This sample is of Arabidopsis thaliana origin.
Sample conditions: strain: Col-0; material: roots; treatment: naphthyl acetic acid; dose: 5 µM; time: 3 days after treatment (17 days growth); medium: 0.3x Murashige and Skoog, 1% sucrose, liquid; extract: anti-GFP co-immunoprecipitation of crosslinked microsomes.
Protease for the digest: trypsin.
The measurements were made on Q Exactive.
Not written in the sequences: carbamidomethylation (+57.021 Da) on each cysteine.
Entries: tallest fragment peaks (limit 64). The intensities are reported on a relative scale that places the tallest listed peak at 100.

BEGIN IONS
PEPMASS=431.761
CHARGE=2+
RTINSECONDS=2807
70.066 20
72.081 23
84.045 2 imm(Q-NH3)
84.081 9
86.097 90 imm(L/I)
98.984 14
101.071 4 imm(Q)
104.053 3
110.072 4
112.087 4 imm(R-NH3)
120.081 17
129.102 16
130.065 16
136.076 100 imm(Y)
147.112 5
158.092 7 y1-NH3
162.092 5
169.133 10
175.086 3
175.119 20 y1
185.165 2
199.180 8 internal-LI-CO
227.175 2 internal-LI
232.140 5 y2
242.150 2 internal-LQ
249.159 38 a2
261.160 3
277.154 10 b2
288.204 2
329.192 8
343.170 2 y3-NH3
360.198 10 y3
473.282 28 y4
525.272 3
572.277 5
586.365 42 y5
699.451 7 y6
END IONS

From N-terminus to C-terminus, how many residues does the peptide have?
The peptide is 7 residues long.

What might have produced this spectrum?
YLILQGR
Match confidence: 0.99

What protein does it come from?
Organic cation/carnitine transporter 7 (OCT7, Q940M4), residues 204 to 210 (not unique: other genes encoding it, 1).